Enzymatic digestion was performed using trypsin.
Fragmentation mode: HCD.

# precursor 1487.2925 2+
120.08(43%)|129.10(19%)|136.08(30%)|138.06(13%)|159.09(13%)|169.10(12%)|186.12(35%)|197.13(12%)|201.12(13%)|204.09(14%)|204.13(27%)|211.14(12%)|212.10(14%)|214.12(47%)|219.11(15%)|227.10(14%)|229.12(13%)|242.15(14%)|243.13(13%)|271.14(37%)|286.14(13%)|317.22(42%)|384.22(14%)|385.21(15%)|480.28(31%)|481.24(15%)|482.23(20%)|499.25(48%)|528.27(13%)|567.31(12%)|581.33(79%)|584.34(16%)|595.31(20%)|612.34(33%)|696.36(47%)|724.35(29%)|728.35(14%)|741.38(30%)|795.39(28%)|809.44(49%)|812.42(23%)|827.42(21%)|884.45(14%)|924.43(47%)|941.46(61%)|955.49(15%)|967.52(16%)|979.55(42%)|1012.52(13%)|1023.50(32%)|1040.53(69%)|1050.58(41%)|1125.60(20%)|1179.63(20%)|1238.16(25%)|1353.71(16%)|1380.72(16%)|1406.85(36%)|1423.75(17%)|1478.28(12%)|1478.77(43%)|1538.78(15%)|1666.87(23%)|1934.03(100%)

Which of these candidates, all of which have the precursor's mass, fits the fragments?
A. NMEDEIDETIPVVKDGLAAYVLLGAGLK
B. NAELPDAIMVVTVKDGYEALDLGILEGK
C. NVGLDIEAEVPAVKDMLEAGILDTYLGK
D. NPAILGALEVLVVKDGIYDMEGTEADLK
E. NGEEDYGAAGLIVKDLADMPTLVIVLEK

It's C: NVGLDIEAEVPAVKDMLEAGILDTYLGK.

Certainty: highly likely, 90%
Identified fragments:
ion	m/z
y1-H2O	129.10
Imm-Y	136.08
internal PA	169.10
a2	186.12
internal VP	197.13
internal LD-CO	201.12
y2	204.13
b2	214.12
internal LD	229.12
internal AGI	242.15
internal IE	243.13
b3	271.14
internal GLD	286.14
y3	317.22
b4	384.22
internal VGLD	385.21
y4	480.28
b5-H2O	481.24
b5-NH3	482.23
b5	499.25
y5	581.33
a6	584.34
b6-NH3	595.31
b6	612.34
y6	696.36
b7-NH3	724.35
b7	741.38
b8-NH3	795.39
y7	809.44
b8	812.42
b9-NH3	924.43
b9	941.46
y18²⁺	967.52
y9	979.55
b10-NH3	1023.50
b10	1040.53
y10	1050.58
y11	1179.63
y23²⁺	1238.16
y26²⁺	1380.72
y13	1423.75
precursor-H2O²⁺	1478.28
precursor-NH3²⁺	1478.77
y14	1538.78
y15	1666.87
y18	1934.03